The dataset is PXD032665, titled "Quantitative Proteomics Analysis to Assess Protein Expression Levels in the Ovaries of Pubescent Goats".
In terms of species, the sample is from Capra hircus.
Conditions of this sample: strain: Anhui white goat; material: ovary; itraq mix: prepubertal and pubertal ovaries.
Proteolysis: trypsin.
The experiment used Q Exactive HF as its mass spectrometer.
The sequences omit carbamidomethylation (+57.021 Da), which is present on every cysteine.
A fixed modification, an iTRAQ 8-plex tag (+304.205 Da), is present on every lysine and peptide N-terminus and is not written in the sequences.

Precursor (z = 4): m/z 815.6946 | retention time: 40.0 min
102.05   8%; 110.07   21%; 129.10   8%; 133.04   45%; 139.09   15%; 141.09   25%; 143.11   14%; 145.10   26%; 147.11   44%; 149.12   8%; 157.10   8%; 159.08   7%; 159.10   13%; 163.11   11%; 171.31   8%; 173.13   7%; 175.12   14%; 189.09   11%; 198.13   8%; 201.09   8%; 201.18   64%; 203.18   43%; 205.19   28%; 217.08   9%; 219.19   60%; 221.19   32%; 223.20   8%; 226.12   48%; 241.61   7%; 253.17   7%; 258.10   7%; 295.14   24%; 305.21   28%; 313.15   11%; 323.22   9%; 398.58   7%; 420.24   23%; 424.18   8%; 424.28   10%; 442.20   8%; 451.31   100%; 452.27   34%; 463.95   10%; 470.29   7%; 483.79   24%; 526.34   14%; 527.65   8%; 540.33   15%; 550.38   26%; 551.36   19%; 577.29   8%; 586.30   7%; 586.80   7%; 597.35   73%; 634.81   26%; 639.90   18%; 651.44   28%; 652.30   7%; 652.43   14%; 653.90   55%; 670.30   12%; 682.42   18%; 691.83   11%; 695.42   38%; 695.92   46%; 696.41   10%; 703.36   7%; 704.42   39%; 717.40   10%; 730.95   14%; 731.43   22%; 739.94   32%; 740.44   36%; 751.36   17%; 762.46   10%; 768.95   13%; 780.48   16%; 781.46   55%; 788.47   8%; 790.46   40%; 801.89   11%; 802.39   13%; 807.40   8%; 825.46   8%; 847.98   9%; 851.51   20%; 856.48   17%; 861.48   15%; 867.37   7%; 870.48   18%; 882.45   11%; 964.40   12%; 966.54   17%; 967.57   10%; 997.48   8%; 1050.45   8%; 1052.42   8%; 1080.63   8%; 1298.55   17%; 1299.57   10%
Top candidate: DKGGINLTATCPQSELDAETVK, 0.99
Formula: C118[13C]21H235N36[15N]3O47S | Intensity explained: 45% | Bond coverage: 15 of 21 | Residues the ladder does not order: K2-G4, P12-L16
Explained peaks: y1+ at 451.31; y2+ at 550.38; y3+ at 651.44; y4+ at 780.48; y5+ at 851.51; y6+ at 966.54; b1+ at 420.24; b4++ at 483.79; b5++ at 540.33; b6++ at 597.35; b7++ at 653.90; b8++ at 704.42; b9++ at 739.94; b10++ at 790.46; b11++ at 870.48; y4-H2O+ at 762.46; y13-H2O++ at 882.45; b8-H2O++ at 695.42; b8-NH3++ at 695.92; b9-H2O++ at 730.95; b9-NH3++ at 731.43; b10-H2O++ at 781.46; b11-H2O++ at 861.48; internal-PQS-H2O at 295.14; internal-PQS at 313.15; internal-PQSELD at 670.30; imm E at 102.05; imm C(cam) at 133.04; b9++ isotope at 740.44